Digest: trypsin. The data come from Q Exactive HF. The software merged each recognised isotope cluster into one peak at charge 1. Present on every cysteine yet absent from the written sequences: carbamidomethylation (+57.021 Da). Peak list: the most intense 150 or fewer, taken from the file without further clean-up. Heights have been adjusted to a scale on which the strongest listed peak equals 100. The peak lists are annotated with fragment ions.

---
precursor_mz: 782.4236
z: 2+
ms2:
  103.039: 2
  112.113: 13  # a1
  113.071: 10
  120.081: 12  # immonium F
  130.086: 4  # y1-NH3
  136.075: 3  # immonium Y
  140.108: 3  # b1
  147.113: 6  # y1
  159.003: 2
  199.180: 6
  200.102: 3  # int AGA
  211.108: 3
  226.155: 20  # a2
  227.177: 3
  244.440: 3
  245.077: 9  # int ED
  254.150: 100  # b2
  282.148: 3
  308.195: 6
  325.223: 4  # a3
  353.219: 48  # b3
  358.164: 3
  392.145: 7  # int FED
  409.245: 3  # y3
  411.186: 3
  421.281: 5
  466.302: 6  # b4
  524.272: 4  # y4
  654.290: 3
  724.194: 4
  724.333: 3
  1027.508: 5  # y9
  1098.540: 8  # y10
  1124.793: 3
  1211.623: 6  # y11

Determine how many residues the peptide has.
14 residues.

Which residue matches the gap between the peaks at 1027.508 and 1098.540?
Gap 71.032: alanine (A), residue mass 71.037.

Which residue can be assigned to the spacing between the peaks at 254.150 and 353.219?
The residue mass of valine (V) is 99.068, which matches the gap of 99.069.

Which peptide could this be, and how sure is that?
(+26)-LNVLAGAVFEDYVK (good)

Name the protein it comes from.
peptidylprolyl isomerase (H16_A1514, Q0KBH5), residues 92 to 105.

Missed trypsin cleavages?
None were missed.

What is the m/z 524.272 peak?
Ion y4 is the peak at m/z 524.272: the last 4 residues (DYVK), charge 1+.

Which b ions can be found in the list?
b1, b2, b3 and b4.